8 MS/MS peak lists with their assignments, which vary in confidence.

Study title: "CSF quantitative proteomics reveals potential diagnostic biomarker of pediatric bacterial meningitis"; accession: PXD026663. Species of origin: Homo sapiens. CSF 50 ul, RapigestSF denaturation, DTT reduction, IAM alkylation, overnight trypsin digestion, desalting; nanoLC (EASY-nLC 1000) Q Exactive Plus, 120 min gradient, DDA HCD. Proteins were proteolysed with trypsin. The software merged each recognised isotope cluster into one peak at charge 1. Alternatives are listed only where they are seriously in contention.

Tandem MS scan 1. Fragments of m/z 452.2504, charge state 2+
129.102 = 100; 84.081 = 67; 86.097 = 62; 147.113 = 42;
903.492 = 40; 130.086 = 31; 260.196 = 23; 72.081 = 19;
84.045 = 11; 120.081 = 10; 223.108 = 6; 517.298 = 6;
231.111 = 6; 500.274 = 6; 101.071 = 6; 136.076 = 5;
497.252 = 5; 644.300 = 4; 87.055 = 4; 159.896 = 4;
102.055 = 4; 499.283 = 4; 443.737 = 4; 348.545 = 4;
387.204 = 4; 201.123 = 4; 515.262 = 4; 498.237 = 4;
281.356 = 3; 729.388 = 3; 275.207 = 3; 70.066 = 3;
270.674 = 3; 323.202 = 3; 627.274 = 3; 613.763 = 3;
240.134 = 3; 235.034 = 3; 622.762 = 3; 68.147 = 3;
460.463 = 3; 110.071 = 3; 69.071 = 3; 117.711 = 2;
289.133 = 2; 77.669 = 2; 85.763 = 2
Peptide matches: {"Q[Ammonia-loss]FKQELK": "75%"}
Labelled peaks:
129.102 = 100 y1-H2O; 84.081 = 67 imm. K-NH3; 86.097 = 62 imm. L/I; 147.113 = 42 y1;
903.492 = 40 precursor; 130.086 = 31 y1-NH3; 260.196 = 23 y2; 72.081 = 19 none;
84.045 = 11 a1; 120.081 = 10 imm. F; 223.108 = 6 none; 517.298 = 6 y4;
231.111 = 6 a2; 500.274 = 6 y4-NH3; 101.071 = 6 imm. Q; 136.076 = 5 none;
497.252 = 5 b4-H2O; 644.300 = 4 b5; 87.055 = 4 none; 159.896 = 4 none;
102.055 = 4 imm. E; 499.283 = 4 y4-H2O; 443.737 = 4 precursor-NH3 2+; 348.545 = 4 none;
387.204 = 4 b3; 201.123 = 4 none; 515.262 = 4 b4; 498.237 = 4 b4-NH3;
281.356 = 3 none; 729.388 = 3 none; 275.207 = 3 none; 70.066 = 3 none;
270.674 = 3 none; 323.202 = 3 y5 2+; 627.274 = 3 b5-NH3; 613.763 = 3 none;
240.134 = 3 none; 235.034 = 3 none; 622.762 = 3 none; 68.147 = 3 none;
460.463 = 3 none; 110.071 = 3 none; 69.071 = 3 none; 117.711 = 2 none;
289.133 = 2 none; 77.669 = 2 none; 85.763 = 2 none

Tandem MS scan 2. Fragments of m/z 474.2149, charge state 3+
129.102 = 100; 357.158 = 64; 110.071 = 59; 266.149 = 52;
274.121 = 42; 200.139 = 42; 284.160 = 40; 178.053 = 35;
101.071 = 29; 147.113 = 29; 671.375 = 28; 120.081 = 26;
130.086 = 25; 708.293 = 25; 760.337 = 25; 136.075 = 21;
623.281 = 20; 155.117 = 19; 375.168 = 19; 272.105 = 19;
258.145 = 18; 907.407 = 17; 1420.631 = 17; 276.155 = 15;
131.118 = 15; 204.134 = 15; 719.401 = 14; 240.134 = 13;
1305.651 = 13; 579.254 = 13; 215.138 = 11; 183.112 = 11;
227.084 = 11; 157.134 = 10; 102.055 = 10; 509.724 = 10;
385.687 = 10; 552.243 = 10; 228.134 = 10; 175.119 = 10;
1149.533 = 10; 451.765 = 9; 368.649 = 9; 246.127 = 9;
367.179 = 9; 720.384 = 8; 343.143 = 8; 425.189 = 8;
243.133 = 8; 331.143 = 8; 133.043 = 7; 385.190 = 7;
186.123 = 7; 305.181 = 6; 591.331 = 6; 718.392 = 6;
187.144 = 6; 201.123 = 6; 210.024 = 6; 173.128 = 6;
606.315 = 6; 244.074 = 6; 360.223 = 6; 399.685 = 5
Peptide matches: {"C[Pyro-carbamidomethyl]KLEFHAC[Carbamidomethyl]STGK": "75%"}
Labelled peaks:
129.102 = 100 y1-H2O; 357.158 = 64 none; 110.071 = 59 imm. H; 266.149 = 52 none;
274.121 = 42 none; 200.139 = 42 none; 284.160 = 40 none; 178.053 = 35 none;
101.071 = 29 none; 147.113 = 29 y1; 671.375 = 28 none; 120.081 = 26 imm. F;
130.086 = 25 y1-NH3; 708.293 = 25 none; 760.337 = 25 y7; 136.075 = 21 none;
623.281 = 20 y6; 155.117 = 19 none; 375.168 = 19 none; 272.105 = 19 b2;
258.145 = 18 none; 907.407 = 17 y8; 1420.631 = 17 precursor; 276.155 = 15 none;
131.118 = 15 none; 204.134 = 15 y2; 719.401 = 14 none; 240.134 = 13 none;
1305.651 = 13 none; 579.254 = 13 none; 215.138 = 11 none; 183.112 = 11 none;
227.084 = 11 none; 157.134 = 10 none; 102.055 = 10 imm. E; 509.724 = 10 y9-H2O 2+;
385.687 = 10 none; 552.243 = 10 y5; 228.134 = 10 none; 175.119 = 10 none;
1149.533 = 10 y10; 451.765 = 9 none; 368.649 = 9 none; 246.127 = 9 none;
367.179 = 9 b3-H2O; 720.384 = 8 none; 343.143 = 8 none; 425.189 = 8 none;
243.133 = 8 none; 331.143 = 8 none; 133.043 = 7 imm. C(cam); 385.190 = 7 b3;
186.123 = 7 y2-H2O; 305.181 = 6 y3; 591.331 = 6 none; 718.392 = 6 none;
187.144 = 6 none; 201.123 = 6 none; 210.024 = 6 none; 173.128 = 6 none;
606.315 = 6 none; 244.074 = 6 none; 360.223 = 6 none; 399.685 = 5 b6 2+

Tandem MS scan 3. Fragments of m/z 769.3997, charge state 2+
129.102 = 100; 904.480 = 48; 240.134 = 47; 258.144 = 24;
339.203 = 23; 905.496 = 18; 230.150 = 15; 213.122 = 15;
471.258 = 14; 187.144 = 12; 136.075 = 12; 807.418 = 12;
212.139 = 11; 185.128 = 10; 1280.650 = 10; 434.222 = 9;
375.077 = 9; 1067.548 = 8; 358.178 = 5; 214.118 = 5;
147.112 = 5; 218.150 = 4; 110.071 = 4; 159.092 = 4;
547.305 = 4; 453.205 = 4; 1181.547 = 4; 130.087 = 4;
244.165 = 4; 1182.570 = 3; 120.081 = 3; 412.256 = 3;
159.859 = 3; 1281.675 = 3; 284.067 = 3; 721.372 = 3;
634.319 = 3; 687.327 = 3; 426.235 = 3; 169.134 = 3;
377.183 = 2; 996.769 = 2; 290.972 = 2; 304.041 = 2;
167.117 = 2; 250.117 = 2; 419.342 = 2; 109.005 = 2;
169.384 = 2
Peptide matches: {"[Carbamidomethyl]-VTVNYPPYISEAK": "75%"}
Labelled peaks:
129.102 = 100 a1; 904.480 = 48 y8; 240.134 = 47 b2-H2O; 258.144 = 24 b2;
339.203 = 23 b3-H2O; 905.496 = 18 none; 230.150 = 15 a2; 213.122 = 15 none;
471.258 = 14 b4; 187.144 = 12 none; 136.075 = 12 imm. Y; 807.418 = 12 y7;
212.139 = 11 none; 185.128 = 10 none; 1280.650 = 10 y11; 434.222 = 9 y4;
375.077 = 9 none; 1067.548 = 8 y9; 358.178 = 5 internal YPP; 214.118 = 5 internal VN;
147.112 = 5 y1; 218.150 = 4 y2; 110.071 = 4 none; 159.092 = 4 none;
547.305 = 4 y5; 453.205 = 4 none; 1181.547 = 4 none; 130.087 = 4 y1-NH3;
244.165 = 4 none; 1182.570 = 3 none; 120.081 = 3 none; 412.256 = 3 none;
159.859 = 3 none; 1281.675 = 3 none; 284.067 = 3 none; 721.372 = 3 none;
634.319 = 3 b5; 687.327 = 3 none; 426.235 = 3 none; 169.134 = 3 none;
377.183 = 2 internal VNY; 996.769 = 2 none; 290.972 = 2 none; 304.041 = 2 none;
167.117 = 2 none; 250.117 = 2 none; 419.342 = 2 none; 109.005 = 2 none;
169.384 = 2 none

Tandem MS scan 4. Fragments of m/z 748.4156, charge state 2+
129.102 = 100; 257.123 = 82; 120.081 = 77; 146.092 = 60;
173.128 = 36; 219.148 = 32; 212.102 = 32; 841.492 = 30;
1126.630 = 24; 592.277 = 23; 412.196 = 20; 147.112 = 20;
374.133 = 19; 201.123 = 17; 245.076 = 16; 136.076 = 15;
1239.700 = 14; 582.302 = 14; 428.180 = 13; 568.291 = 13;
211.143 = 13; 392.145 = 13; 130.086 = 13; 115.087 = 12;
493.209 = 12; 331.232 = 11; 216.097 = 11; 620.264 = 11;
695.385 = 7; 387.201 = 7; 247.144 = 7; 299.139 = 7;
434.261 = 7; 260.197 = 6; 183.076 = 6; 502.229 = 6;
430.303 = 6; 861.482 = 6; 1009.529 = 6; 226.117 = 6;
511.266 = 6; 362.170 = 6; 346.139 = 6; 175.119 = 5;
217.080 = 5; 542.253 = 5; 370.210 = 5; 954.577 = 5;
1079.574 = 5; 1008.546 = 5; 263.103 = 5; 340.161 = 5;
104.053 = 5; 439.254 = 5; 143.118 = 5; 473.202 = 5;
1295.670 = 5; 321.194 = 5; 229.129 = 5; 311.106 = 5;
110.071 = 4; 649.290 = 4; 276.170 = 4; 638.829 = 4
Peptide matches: {"[Carbamidomethyl]-AQLGDLPWQVAIK": "70%"}
Labelled peaks:
129.102 = 100 y1-H2O; 257.123 = 82 b2; 120.081 = 77 none; 146.092 = 60 none;
173.128 = 36 none; 219.148 = 32 none; 212.102 = 32 none; 841.492 = 30 y7;
1126.630 = 24 y10; 592.277 = 23 none; 412.196 = 20 internal PWQ; 147.112 = 20 y1;
374.133 = 19 none; 201.123 = 17 none; 245.076 = 16 none; 136.076 = 15 none;
1239.700 = 14 y11; 582.302 = 14 internal PWQVA; 428.180 = 13 none; 568.291 = 13 none;
211.143 = 13 none; 392.145 = 13 none; 130.086 = 13 y1-NH3; 115.087 = 12 none;
493.209 = 12 none; 331.232 = 11 y3; 216.097 = 11 none; 620.264 = 11 none;
695.385 = 7 internal PWQVAI; 387.201 = 7 none; 247.144 = 7 none; 299.139 = 7 none;
434.261 = 7 none; 260.197 = 6 y2; 183.076 = 6 none; 502.229 = 6 none;
430.303 = 6 y4; 861.482 = 6 none; 1009.529 = 6 none; 226.117 = 6 none;
511.266 = 6 internal PWQV; 362.170 = 6 none; 346.139 = 6 none; 175.119 = 5 none;
217.080 = 5 none; 542.253 = 5 b5; 370.210 = 5 b3; 954.577 = 5 y8;
1079.574 = 5 none; 1008.546 = 5 none; 263.103 = 5 none; 340.161 = 5 none;
104.053 = 5 none; 439.254 = 5 none; 143.118 = 5 none; 473.202 = 5 none;
1295.670 = 5 none; 321.194 = 5 none; 229.129 = 5 a2; 311.106 = 5 none;
110.071 = 4 none; 649.290 = 4 none; 276.170 = 4 none; 638.829 = 4 none

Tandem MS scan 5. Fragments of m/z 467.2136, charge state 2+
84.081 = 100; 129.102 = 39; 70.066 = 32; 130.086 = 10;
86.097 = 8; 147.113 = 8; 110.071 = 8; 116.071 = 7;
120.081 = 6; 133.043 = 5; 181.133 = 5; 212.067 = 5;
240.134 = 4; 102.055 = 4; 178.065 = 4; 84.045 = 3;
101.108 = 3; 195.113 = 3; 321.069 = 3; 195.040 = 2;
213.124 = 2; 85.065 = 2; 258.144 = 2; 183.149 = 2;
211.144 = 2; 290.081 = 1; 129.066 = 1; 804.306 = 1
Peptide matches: {"N[Ammonia-loss]NAHGYFK": "20%", "NN[Ammonia-loss]AHGYFK": "20%"}
Same sequence; the site is what is uncertain.
Labelled peaks (first sequence):
84.081 = 100 imm. K-NH3; 129.102 = 39 y1-H2O; 70.066 = 32 none; 130.086 = 10 y1-NH3;
86.097 = 8 none; 147.113 = 8 y1; 110.071 = 8 imm. H; 116.071 = 7 none;
120.081 = 6 imm. F; 133.043 = 5 none; 181.133 = 5 none; 212.067 = 5 b2;
240.134 = 4 none; 102.055 = 4 none; 178.065 = 4 none; 84.045 = 3 none;
101.108 = 3 imm. K; 195.113 = 3 none; 321.069 = 3 none; 195.040 = 2 b2-NH3;
213.124 = 2 none; 85.065 = 2 none; 258.144 = 2 none; 183.149 = 2 none;
211.144 = 2 none; 290.081 = 1 none; 129.066 = 1 none; 804.306 = 1 none

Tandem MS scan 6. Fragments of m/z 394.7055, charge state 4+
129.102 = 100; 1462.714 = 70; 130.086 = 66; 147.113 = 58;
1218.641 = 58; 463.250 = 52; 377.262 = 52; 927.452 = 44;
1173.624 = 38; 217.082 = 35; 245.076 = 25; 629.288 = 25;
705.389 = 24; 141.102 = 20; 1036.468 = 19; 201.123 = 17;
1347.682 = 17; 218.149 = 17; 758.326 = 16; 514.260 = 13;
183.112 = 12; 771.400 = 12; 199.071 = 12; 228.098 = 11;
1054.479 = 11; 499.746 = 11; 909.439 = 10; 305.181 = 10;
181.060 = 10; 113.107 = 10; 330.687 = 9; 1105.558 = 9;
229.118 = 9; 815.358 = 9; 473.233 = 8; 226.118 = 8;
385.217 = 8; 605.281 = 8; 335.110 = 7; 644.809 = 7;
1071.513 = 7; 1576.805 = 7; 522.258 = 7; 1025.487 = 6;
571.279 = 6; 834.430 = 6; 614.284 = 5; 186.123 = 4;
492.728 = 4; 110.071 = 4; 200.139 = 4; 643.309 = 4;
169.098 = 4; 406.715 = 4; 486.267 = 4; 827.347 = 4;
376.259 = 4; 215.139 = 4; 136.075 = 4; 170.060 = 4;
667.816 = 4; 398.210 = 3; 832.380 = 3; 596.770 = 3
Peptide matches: {"LDELRDEGK[Carbamidomethyl]ASSAK": "70%"}
Labelled peaks:
129.102 = 100 y1-H2O; 1462.714 = 70 y13; 130.086 = 66 y1-NH3; 147.113 = 58 y1;
1218.641 = 58 y11; 463.250 = 52 y5; 377.262 = 52 none; 927.452 = 44 none;
1173.624 = 38 none; 217.082 = 35 none; 245.076 = 25 none; 629.288 = 25 none;
705.389 = 24 y7; 141.102 = 20 none; 1036.468 = 19 none; 201.123 = 17 a2;
1347.682 = 17 y12; 218.149 = 17 y2; 758.326 = 16 none; 514.260 = 13 internal DELR;
183.112 = 12 none; 771.400 = 12 none; 199.071 = 12 none; 228.098 = 11 none;
1054.479 = 11 none; 499.746 = 11 none; 909.439 = 10 none; 305.181 = 10 y3;
181.060 = 10 none; 113.107 = 10 none; 330.687 = 9 none; 1105.558 = 9 y10;
229.118 = 9 b2; 815.358 = 9 none; 473.233 = 8 none; 226.118 = 8 none;
385.217 = 8 internal LRD; 605.281 = 8 none; 335.110 = 7 none; 644.809 = 7 none;
1071.513 = 7 none; 1576.805 = 7 none; 522.258 = 7 none; 1025.487 = 6 none;
571.279 = 6 none; 834.430 = 6 y8; 614.284 = 5 none; 186.123 = 4 none;
492.728 = 4 none; 110.071 = 4 none; 200.139 = 4 y2-H2O; 643.309 = 4 none;
169.098 = 4 none; 406.715 = 4 none; 486.267 = 4 none; 827.347 = 4 none;
376.259 = 4 none; 215.139 = 4 none; 136.075 = 4 none; 170.060 = 4 none;
667.816 = 4 none; 398.210 = 3 none; 832.380 = 3 none; 596.770 = 3 none

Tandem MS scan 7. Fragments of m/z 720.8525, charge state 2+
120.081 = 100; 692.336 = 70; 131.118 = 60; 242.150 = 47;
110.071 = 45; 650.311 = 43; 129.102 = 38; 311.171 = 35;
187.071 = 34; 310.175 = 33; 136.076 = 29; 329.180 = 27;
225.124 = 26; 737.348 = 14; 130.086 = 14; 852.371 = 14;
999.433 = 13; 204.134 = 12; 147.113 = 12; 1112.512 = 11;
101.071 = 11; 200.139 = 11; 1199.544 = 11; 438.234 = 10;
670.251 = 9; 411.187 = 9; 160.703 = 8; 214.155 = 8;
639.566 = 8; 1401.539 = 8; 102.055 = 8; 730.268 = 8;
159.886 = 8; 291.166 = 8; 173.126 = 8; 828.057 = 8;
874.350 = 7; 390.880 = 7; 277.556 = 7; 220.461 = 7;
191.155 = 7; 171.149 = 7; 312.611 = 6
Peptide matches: not identified

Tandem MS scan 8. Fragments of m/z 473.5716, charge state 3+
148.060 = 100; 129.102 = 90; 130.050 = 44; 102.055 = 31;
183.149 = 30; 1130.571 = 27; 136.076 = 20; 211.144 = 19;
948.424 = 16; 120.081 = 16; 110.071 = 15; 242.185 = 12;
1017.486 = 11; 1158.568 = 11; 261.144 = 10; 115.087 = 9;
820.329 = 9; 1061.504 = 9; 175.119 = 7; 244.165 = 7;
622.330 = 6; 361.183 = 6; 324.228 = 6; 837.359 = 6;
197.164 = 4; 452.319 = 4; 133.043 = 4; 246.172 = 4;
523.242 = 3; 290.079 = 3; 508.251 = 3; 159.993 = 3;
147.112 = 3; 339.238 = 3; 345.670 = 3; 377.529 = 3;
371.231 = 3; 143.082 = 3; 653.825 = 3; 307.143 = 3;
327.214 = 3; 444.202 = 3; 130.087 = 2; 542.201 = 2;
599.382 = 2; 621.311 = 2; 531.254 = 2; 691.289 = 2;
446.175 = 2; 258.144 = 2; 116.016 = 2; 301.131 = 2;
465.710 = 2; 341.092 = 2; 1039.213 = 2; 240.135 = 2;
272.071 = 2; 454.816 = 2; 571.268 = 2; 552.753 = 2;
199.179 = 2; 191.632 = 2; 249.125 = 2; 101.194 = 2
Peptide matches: {"LKEC[Carbamidomethyl]C[Carbamidomethyl]EKPLLE": "99%"}
Backbone bonds with an ion: 9 of 10
Labelled peaks:
148.060 = 100 y1; 129.102 = 90 none; 130.050 = 44 y1-H2O; 102.055 = 31 imm. E;
183.149 = 30 none; 1130.571 = 27 a9; 136.076 = 20 none; 211.144 = 19 none;
948.424 = 16 b7; 120.081 = 16 none; 110.071 = 15 none; 242.185 = 12 b2;
1017.486 = 11 none; 1158.568 = 11 b9; 261.144 = 10 y2; 115.087 = 9 none;
820.329 = 9 b6; 1061.504 = 9 none; 175.119 = 7 none; 244.165 = 7 none;
622.330 = 6 none; 361.183 = 6 none; 324.228 = 6 internal PLL; 837.359 = 6 none;
197.164 = 4 none; 452.319 = 4 internal KPLL; 133.043 = 4 imm. C(cam); 246.172 = 4 none;
523.242 = 3 b8 2+; 290.079 = 3 none; 508.251 = 3 none; 159.993 = 3 none;
147.112 = 3 none; 339.238 = 3 internal KPL; 345.670 = 3 none; 377.529 = 3 none;
371.231 = 3 b3; 143.082 = 3 none; 653.825 = 3 none; 307.143 = 3 none;
327.214 = 3 none; 444.202 = 3 none; 130.087 = 2 none; 542.201 = 2 none;
599.382 = 2 y5; 621.311 = 2 none; 531.254 = 2 b4; 691.289 = 2 b5;
446.175 = 2 none; 258.144 = 2 none; 116.016 = 2 none; 301.131 = 2 none;
465.710 = 2 b7-H2O 2+; 341.092 = 2 none; 1039.213 = 2 none; 240.135 = 2 none;
272.071 = 2 none; 454.816 = 2 none; 571.268 = 2 b9-NH3 2+; 552.753 = 2 none;
199.179 = 2 none; 191.632 = 2 none; 249.125 = 2 none; 101.194 = 2 none